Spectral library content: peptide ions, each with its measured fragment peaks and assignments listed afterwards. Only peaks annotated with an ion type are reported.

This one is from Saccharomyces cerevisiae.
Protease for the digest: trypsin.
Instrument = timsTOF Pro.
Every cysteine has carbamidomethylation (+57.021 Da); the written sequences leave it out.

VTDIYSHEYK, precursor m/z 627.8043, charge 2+
m_z 201.124; intensity 1; label b2
m_z 251.101; intensity 1; label internal YS
m_z 298.140; intensity 5; label b3-H2O
m_z 310.175; intensity 5; label y2
m_z 316.150; intensity 18; label b3
m_z 354.143; intensity 1; label internal SHE
m_z 413.687; intensity 1; label y6 2+
m_z 421.208; intensity 2; label y3-H2O
m_z 439.218; intensity 3; label y3
m_z 464.214; intensity 2; label b8-H2O 2+
m_z 517.199; intensity 6; label internal YSHE
m_z 527.744; intensity 14; label y8 2+
m_z 554.752; intensity 1; label b9 2+
m_z 558.261; intensity 3; label y4-H2O
m_z 569.263; intensity 4; label y9-H2O 2+
m_z 569.749; intensity 1; label y9-NH3 2+
m_z 576.278; intensity 12; label y4
m_z 592.295; intensity 3; label b5
m_z 618.797; intensity 8; label parent-H2O 2+
m_z 663.304; intensity 27; label y5
m_z 808.361; intensity 4; label y6-H2O
m_z 816.383; intensity 1; label b7
m_z 826.370; intensity 32; label y6
m_z 939.458; intensity 5; label y7
m_z 1054.490; intensity 14; label y8
m_z 1137.518; intensity 7; label y9-H2O
m_z 1155.531; intensity 41; label y9
m_z 1254.598; intensity 100; label parent
Confidence: near certain